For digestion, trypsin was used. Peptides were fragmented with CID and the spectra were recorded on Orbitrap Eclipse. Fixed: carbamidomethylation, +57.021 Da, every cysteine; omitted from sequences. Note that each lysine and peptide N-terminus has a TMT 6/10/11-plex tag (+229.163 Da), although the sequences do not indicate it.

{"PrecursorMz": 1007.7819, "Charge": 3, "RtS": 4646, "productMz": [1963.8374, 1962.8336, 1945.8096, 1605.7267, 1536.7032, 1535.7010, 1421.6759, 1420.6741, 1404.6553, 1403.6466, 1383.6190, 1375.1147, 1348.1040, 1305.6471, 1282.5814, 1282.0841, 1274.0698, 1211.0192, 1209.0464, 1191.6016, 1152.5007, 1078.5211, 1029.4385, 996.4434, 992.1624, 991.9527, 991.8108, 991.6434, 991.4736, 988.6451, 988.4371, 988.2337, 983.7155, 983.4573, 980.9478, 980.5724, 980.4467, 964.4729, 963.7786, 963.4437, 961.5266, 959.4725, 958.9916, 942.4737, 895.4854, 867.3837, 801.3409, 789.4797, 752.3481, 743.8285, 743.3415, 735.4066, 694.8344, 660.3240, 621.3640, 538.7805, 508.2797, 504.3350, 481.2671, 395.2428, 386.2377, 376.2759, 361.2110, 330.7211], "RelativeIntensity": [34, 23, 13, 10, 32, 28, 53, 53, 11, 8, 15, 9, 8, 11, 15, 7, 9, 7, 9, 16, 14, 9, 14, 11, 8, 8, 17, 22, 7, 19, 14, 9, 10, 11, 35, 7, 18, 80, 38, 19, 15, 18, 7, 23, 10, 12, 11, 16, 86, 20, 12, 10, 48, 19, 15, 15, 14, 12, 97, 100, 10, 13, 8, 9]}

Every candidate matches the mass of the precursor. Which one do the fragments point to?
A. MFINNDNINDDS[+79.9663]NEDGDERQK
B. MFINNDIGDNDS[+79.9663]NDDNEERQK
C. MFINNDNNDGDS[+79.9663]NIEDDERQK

A fits best. b and y ion matches: 22 for A, 11 for B and 12 for C.

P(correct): 0.99
Explained peaks: 376.2759: y1 +K; 504.3350: y2 +Q; 330.7211: y3^2 +R; 789.4797: y4 +E; 395.2428: y4^2; 961.5266: y6 +GD; 481.2671: y6^2; 538.7805: y7^2 +D; 660.3240: y9^2 +NE; 743.8285: y10^2 +S[+79.9663]; 801.3409: y11^2 +D; 1029.4385: y15^2; 361.2110: b1 +M; 508.2797: b2 +F; 621.3640: b3 +I; 735.4066: b4 +N; 964.4729: b6 +ND; 1078.5211: b7 +N; 1191.6016: b8 +I; 1305.6471: b9 +N; 1420.6741: b10 +D; 1535.7010: b11 +D; 386.2377: y4-18^2; 694.8344: y10-98^2; 752.3481: y11-98^2; 980.4467: y15-98^2; 1282.0841: y20-98^2; 1403.6466: b10-17; 1962.8336: b15-98; 980.9478: y15-98^2 M+1; 1282.5814: y20-98^2 M+1; 1404.6553: b10-17 M+1; 1421.6759: b10 M+1; 1536.7032: b11 M+1; 1963.8374: b15-98 M+1